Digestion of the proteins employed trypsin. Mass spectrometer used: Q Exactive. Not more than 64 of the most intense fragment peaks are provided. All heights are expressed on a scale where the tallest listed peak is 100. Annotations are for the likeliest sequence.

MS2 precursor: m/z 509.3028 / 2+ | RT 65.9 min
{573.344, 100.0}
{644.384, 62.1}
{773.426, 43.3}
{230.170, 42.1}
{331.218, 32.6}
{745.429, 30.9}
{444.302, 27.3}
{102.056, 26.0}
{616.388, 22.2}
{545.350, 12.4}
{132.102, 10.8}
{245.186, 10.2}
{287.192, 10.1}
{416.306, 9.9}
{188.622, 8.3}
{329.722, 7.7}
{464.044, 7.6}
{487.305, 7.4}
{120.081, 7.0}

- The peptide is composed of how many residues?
  Residues: 7.

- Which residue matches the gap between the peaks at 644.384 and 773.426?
  The spacing comes out at 129.042. That corresponds to glutamate (E), residue mass 129.043.

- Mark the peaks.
  E immonium (102.056), y1 (132.102), whole tag (230.170), y2 (245.186), b1 (331.218), a2 (416.306), b2 (444.302), a3 (545.350), b3 (573.344), a4 (616.388), b4 (644.384), a5 (745.429), b5 (773.426)

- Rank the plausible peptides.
  [+229.1629]-TLEAELL [confident, 99%]

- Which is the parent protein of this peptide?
  Uncharacterized protein myh14 isoform X1 (myh14, A0A8M2B482), residues 1744 to 1750; it is shared, with other genes numbering 1.